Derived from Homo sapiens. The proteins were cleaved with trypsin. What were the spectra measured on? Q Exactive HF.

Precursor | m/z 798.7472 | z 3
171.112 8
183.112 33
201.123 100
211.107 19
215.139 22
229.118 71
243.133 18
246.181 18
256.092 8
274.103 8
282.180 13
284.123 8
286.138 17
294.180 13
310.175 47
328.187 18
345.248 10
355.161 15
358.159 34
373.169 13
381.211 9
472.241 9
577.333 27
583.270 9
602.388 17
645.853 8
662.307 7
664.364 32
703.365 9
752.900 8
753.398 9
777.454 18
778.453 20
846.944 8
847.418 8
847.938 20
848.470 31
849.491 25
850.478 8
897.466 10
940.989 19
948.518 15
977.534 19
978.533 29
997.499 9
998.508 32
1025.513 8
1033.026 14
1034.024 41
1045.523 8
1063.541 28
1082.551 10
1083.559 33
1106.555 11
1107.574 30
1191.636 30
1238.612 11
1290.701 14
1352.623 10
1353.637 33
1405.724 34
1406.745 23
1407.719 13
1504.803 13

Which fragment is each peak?
int VA = 171.112, a2 = 201.123, b2-H2O = 211.107, b2 = 229.118, y2 = 246.181, int ADS-H2O = 256.092, int ADS = 274.103, int VAD = 286.138, b3-H2O = 310.175, b3 = 328.187, y3 = 345.248, int VADS = 373.169, b4-H2O = 381.211, b6-H2O = 583.270, y6 = 602.388, y12^2 = 645.853, y13^2 = 703.365, y14^2 = 752.900, y14^2 isotope = 753.398, y15^2 = 847.938, y16^2 = 897.466, y17^2 = 940.989, y9 = 948.518, y18^2 = 998.508, y19^2 = 1034.024, y10-H2O = 1045.523, y10 = 1063.541, y20^2 = 1083.559, y11 = 1191.636, y12 = 1290.701, y13 = 1405.724, y14 = 1504.803

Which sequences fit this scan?
EVVADSVW[Trp->Kynurenin]VDVKDSC[Carbamidomethyl]VGSLVVK (0.90)

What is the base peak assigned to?
m/z: 201.123 | Ion: a2 | Description: the first 2 residues (EV), charge 1+, minus CO